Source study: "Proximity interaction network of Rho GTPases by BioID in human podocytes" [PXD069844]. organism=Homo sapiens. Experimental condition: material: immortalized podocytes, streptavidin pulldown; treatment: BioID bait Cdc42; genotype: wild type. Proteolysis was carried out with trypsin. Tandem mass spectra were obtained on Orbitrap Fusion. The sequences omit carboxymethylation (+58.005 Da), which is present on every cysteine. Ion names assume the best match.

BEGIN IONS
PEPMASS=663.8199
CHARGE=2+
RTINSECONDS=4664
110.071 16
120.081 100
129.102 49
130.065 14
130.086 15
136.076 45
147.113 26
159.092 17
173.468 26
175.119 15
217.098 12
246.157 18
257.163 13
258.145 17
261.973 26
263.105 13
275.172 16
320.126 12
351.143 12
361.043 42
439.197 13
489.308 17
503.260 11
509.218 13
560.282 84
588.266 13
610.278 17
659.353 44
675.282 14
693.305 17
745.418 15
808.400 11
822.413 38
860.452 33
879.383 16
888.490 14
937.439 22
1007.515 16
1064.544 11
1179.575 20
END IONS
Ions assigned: 120.081 immonium F, 129.102 y1-H2O, 130.086 y1-NH3, 147.113 y1, 257.163 y2-H2O, 258.145 y2-NH3, 263.105 b2, 275.172 y2, 320.126 b3, 489.308 y4, 745.418 y6, 860.452 y7, 1007.515 y8, 1064.544 y9, 1179.575 y10
Candidate sequences:
* FN(deam)GFDQQTLQK: 99%
Mods: deamidation on N2; Formula: C59H87N15O20; Monoisotopic mass: 1325.6252 Da; Mass error: +0.1 ppm; Intensity explained: 39%; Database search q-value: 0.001; Protein match: Rho GTPase-activating protein 29 (ARHGAP29, Q52LW3); Location: 1069-1079; Measured neutral mass: 1325.625 Da; Order taken from the database: T8-L9